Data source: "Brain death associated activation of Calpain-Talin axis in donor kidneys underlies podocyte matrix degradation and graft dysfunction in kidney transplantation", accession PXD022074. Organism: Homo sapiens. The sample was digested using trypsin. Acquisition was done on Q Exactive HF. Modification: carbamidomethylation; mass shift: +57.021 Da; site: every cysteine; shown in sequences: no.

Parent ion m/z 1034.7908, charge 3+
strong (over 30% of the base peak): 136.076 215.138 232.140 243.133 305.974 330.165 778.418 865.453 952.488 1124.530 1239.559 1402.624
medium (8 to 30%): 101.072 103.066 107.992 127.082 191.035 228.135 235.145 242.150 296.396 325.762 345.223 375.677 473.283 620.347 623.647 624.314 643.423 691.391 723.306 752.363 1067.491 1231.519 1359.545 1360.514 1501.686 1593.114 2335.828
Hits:
1. LESMDNCPHEFLQVYDGDSSSAFQLGR	almost certain, 99%
Modified residues: only the fixed ones
Mass error: +0.3 ppm
Explained intensity: 78%
Bond coverage: 15 of 26
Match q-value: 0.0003
Species: Homo sapiens
Measured neutral mass: 3101.351 Da
Order taken from the database: L1-E2, M4-F11, L12-Q13, G17-D18, G26-R27
Interpreted peaks: y2 at 232.140; y3 at 345.223; y4 at 473.283; y5 at 620.347; y6 at 691.391; y7 at 778.418; y8 at 865.453; y9 at 952.488; y11 at 1124.530; y12 at 1239.559; y13 at 1402.624; y14 at 1501.686; b2 at 243.133; b3 at 330.165; b11 at 1360.514; a2 at 215.138; int(QV) at 228.135; int(LQ) at 242.150; int(PHEFL) at 624.314; imm. Q at 101.072; imm. Y at 136.076